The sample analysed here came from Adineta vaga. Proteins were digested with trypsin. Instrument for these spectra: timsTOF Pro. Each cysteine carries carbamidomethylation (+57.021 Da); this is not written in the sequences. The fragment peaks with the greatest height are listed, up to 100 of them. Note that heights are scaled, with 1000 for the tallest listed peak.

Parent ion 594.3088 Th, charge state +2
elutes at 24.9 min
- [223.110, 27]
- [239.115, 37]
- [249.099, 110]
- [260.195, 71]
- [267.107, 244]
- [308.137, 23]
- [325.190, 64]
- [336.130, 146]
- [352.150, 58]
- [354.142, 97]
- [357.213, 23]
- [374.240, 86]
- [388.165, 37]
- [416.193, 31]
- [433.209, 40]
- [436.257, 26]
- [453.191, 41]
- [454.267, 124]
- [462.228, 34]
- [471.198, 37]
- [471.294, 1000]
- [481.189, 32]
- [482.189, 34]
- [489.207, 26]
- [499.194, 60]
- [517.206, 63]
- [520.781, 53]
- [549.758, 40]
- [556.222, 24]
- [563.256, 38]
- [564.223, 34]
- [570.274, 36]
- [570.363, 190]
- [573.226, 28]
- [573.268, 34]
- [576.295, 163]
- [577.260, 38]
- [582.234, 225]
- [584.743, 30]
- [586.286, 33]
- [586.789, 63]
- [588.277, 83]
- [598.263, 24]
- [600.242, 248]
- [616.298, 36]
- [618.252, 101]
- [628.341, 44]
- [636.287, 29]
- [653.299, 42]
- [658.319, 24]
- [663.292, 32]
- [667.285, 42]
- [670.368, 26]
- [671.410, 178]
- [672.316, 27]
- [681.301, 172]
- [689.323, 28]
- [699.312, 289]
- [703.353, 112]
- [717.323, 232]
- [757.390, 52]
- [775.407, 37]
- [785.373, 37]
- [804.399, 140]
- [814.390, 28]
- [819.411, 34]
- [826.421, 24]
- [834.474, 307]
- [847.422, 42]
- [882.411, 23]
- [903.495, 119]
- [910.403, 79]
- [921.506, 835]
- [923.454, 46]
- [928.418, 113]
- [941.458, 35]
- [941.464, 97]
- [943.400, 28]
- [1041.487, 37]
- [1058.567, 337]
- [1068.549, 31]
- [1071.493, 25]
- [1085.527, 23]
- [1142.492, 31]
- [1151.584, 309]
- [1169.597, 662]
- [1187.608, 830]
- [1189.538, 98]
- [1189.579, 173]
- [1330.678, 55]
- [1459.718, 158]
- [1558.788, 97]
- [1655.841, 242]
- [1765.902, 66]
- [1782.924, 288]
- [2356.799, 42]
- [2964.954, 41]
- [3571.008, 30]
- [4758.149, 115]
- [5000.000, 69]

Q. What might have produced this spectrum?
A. {"EHSYTVPNLK": "very strong, 99%"}

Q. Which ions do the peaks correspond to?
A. 471.294 (y4), 921.506 (y8), 1187.608 (precursor), 1058.567 (y9), 834.474 (y7), 699.312 (b6-18), 600.242 (b5-18), 267.107 (b2), 717.323 (b6), 570.363 (y5), 671.410 (y6), 336.130 (b3-18), 454.267 (y4-17), 903.495 (y8-18), 928.418 (b8), 249.099 (b2-18), 618.252 (b5), 354.142 (b3), 374.240 (y3), 910.403 (b8-18), 260.195 (y2), 325.190 (int PNL), 517.206 (b4), 499.194 (b4-18), 352.150 (int SYT), 520.781 (y9-18^2), 239.115 (a2), 388.165 (int HSY), 689.323 (a6), 489.207 (a4), 357.213 (y3-17)

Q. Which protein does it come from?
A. non-specific serine/threonine protein kinase (EDS130_LOCUS7710, A0A813X2V2, Adineta ricciae), residues 2321 to 2330 (not unique: other genes encoding it, 8).

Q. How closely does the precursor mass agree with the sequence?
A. The theoretical m/z is 594.3064, which gives an error of +4.0 ppm.